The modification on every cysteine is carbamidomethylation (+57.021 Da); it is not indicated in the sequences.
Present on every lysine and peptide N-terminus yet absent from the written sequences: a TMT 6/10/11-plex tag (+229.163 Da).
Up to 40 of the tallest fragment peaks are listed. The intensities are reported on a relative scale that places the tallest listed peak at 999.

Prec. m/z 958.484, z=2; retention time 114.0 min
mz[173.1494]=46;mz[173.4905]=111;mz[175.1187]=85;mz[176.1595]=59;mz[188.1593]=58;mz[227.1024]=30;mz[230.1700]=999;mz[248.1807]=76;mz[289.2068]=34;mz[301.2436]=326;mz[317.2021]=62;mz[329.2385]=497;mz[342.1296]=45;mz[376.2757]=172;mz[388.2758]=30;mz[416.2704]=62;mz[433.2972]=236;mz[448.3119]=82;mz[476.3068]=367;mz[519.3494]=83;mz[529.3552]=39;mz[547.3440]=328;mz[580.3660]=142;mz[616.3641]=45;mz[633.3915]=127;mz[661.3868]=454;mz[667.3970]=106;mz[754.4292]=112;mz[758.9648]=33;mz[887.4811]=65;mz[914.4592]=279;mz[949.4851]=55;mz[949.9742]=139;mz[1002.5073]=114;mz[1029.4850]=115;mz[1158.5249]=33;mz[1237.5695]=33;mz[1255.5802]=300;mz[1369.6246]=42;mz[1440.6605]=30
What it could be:
1) VFANPEDCSSFGK	confident
Mods: only the fixed ones
Chemical formula: C79[13C]8H132N18[15N]2O26S
Calculated mass: 1914.9551 Da
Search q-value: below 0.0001
Organism: Sus scrofa
Explained peaks: 376.2757 is y1, 433.2972 is y2, 580.3660 is y3, 667.3970 is y4, 754.4292 is y5, 914.4592 is y6, 1029.4850 is y7, 1158.5249 is y8, 1255.5802 is y9, 1369.6246 is y10, 1440.6605 is y11, 329.2385 is b1, 476.3068 is b2, 547.3440 is b3, 661.3868 is b4, 887.4811 is b6, 1002.5073 is b7, 416.2704 is y2-NH3, 1237.5695 is y9-H2O, 301.2436 is a1, 448.3119 is a2, 519.3494 is a3, 633.3915 is a4, 949.4851 is precursor-H2O^2, 949.9742 is precursor-NH3^2, 227.1024 is int PE, 342.1296 is int PED, 230.1700 is tag ion

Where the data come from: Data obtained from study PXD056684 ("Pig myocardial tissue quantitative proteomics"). Species of origin: Sus scrofa domesticus. Conditions of this sample: strain: Large White; material: myocardial tissue. Protease for the digest: trypsin. Instrument: Orbitrap Fusion (fragmentation by HCD).